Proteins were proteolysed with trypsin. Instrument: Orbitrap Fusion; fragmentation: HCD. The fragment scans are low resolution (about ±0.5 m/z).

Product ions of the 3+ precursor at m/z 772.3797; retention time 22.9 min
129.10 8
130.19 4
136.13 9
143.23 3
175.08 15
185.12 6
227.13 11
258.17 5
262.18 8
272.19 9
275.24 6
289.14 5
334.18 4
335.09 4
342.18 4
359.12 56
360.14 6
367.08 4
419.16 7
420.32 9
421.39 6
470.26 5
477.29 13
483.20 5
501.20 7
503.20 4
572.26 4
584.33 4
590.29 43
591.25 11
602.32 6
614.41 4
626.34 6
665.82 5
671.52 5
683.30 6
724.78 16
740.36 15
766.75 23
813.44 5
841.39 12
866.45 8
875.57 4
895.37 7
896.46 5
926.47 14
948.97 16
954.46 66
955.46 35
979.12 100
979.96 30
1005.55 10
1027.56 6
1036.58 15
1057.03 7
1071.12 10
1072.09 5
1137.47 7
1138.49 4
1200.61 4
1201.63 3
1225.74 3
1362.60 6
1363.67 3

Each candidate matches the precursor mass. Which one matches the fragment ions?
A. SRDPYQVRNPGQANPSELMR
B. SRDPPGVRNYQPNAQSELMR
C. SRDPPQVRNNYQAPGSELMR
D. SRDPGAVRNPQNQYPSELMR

Answer: D

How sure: 99%
Fragment matches: 979.12 (y17^2), 359.12 (b3), 590.29 (b11^2 or b16^3), 766.75 (parent-H2O^3), 948.97 (b17^2), 175.08 (y1), 1036.58 (y18^2), 477.29 (b9^2), 841.39 (b15^2), 227.13 (b2-NH3), 1071.12 (b19^2), 1005.55 (b18^2 or y8-H2O), 420.32 (b8^2), 136.13 (Y immonium), 866.45 (y14^2), 419.16 (y3), 895.37 (y7), 1137.47 (y9), 360.14 (b3 M+1), 683.30 (b7), 1362.60 (y11), 289.14 (y2-NH3), 896.46 (y7 M+1), 1138.49 (y9 M+1), 584.33 (b6), 1363.67 (y11 M+1)